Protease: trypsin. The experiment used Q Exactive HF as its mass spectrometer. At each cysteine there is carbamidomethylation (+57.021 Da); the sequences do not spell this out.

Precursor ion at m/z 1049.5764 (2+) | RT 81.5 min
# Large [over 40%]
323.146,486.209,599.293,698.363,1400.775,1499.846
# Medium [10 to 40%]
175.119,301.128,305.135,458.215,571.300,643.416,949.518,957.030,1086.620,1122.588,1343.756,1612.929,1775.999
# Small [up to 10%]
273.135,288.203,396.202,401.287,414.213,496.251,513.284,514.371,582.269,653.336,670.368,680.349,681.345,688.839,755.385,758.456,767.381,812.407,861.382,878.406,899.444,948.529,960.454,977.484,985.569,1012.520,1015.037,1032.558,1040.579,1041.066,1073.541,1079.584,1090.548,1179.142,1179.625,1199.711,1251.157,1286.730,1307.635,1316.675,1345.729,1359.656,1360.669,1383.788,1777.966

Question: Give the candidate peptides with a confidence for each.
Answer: GQHYLVGGSLTNLDELILR
Posterior probability: 0.90

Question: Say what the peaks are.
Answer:
175.12: y1
273.14: int HY-28
288.20: y2
301.13: int HY
305.14: b3-18
323.15: b3
401.29: y3
414.21: int HYL
458.22: a4
486.21: b4
513.28: int HYLV
514.37: y4
571.30: a5
582.27: b5-17
599.29: b5
643.42: y5
670.37: a6
680.35: b6-18
698.36: b6
755.39: b7
812.41: b8
899.44: b9
957.03: y17(2+)
985.57: y8
1012.52: b10
1041.07: precursor-17(2+)
1086.62: y9
1199.71: y10
1286.73: y11
1343.76: y12
1400.78: y13
1499.85: y14
1612.93: y15
1776.00: y16